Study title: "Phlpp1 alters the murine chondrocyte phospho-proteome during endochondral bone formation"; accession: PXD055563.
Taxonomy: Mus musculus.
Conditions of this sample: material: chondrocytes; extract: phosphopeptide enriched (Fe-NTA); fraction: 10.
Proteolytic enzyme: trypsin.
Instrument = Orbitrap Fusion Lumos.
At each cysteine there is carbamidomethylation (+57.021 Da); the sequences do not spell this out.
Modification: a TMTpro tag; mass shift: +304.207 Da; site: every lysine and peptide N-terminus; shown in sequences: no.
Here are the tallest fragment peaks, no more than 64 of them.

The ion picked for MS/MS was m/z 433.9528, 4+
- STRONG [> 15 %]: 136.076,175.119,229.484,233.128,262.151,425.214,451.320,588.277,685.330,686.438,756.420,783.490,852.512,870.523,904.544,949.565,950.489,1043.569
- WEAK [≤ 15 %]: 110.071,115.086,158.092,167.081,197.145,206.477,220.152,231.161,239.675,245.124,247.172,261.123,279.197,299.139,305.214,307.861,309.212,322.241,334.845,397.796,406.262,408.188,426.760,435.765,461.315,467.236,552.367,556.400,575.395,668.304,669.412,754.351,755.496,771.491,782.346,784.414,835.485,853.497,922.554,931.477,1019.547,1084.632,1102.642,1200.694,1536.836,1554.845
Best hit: RRS[+79.9663]PS[+79.9663]PYYSR
Probability: 99%
Chemical formula: C63[13C]7H112N20[15N]2O25P2
Calculated monoisotopic mass: 1731.7820 Da
Mass error: +0.1 ppm
Matched intensity: 55%
Bond coverage: 8 of 9
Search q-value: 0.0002
Observed mass: 1731.782 Da
Assignments:
950.489 b5-H3PO4
425.214 y3
685.330 y5
588.277 y4
686.438 b3-H3PO4
136.076 imm(Y)
175.119 y1
262.151 y2
233.128 internal PY-CO
783.490 b4-H3PO4
756.420 a3
245.124 y2-NH3
261.123 internal PY
305.214 tag ion
408.188 y3-NH3
206.477 b2³⁺
158.092 y1-NH3
309.212 b2²⁺
231.161 b1²⁺
754.351 y6-H3PO4
461.315 b1
668.304 y5-NH3
784.414 b3